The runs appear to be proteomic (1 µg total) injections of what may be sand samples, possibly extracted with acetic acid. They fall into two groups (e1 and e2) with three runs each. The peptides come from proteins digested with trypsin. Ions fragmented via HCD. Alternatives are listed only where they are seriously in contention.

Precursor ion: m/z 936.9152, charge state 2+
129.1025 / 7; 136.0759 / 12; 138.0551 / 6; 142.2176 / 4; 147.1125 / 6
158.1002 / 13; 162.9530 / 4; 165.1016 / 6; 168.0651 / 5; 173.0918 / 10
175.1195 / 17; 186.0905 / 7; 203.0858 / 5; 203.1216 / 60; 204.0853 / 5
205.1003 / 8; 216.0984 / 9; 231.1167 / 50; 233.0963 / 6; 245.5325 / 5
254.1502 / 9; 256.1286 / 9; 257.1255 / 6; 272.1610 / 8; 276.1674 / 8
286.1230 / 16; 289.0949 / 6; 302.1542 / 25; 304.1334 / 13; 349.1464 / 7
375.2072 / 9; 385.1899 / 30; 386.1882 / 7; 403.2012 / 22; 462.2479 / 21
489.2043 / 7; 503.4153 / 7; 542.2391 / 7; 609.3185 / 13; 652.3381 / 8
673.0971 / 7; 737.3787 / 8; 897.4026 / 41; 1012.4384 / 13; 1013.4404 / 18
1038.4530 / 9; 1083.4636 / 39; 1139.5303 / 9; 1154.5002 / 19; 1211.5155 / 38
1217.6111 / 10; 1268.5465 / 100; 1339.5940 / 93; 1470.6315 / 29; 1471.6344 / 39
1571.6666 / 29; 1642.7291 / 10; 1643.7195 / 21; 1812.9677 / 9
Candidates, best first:
1. MVATMAGGAADC[+57.0215]QFWTR, 99%
Mods: carbamidomethylation on C12; Theoretical neutral mass: 1871.8117 Da; Error: +2.2 ppm; Cleavages seen: 15 of 16; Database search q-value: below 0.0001; Observed mass: 1871.816 Da; Order not shown by the fragments: M1-V2
What each peak is:
175.1195  y(1) +R
276.1674  y(2) +T
462.2479  y(3) +W
609.3185  y(4) +F
737.3787  y(5) +Q
897.4026  y(6) +C[+57.0215]
1012.4384  y(7) +D
1083.4636  y(8) +A
542.2391  y(8)++
1154.5002  y(9) +A
1211.5155  y(10) +G
1268.5465  y(11) +G
1339.5940  y(12) +A
1470.6315  y(13) +M
1571.6666  y(14) +T
1642.7291  y(15) +A
231.1167  b(2) +MV
302.1542  b(3) +A
403.2012  b(4) +T
385.1899  b(4)-H2O
203.1216  a(2)
375.2072  a(4)
173.0918  int. AT
203.0858  int. MA
205.1003  int. TM-CO
233.0963  int. TM
254.1502  int. VAT-H2O
257.1255  int. AGGA
272.1610  int. VAT
286.1230  int. ATM-H2O
289.0949  int. C[+57.0215]Q
304.1334  int. ATM
1471.6344  y(13) isotope